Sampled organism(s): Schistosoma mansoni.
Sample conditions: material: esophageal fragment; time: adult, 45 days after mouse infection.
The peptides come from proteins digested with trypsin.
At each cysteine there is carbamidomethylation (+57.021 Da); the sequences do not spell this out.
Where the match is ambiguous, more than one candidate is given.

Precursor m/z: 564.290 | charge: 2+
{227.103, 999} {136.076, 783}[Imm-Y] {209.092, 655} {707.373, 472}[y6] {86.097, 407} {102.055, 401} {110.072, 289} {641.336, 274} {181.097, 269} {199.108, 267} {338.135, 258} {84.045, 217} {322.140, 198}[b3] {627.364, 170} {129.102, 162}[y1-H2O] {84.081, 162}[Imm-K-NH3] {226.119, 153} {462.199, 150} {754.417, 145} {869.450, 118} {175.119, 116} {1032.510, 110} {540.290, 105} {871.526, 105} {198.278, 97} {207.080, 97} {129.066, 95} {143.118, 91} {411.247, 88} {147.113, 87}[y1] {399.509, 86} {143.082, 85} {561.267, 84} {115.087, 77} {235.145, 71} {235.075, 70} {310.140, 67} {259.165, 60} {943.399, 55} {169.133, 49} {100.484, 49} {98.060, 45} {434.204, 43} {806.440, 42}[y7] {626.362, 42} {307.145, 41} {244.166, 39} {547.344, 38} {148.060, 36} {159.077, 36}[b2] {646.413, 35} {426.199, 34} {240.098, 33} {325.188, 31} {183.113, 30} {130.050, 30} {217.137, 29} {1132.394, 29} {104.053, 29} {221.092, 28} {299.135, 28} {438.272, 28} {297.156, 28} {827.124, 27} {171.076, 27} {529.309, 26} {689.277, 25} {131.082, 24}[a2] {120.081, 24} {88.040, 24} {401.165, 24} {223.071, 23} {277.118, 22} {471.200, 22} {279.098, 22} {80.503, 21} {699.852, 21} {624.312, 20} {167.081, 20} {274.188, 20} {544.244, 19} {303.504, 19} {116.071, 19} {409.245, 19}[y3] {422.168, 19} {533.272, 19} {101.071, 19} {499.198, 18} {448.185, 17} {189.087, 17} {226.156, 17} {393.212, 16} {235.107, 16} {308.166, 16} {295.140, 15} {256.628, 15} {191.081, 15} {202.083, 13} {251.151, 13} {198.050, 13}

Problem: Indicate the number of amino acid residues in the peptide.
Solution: Residue count: 10.

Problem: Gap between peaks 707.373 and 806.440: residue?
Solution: Subtraction gives 99.067, which matches the residue mass of valine (V) (99.068).

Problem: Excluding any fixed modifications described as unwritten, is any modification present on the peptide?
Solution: None.

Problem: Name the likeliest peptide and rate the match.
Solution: TGYVPSNYVK
Conf.: confident, 98%

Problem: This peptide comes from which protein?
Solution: Putative dreadlocks/dock (G4VBX5), residues 51 to 60.

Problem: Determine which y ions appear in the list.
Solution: y1, y3, y6 and y7.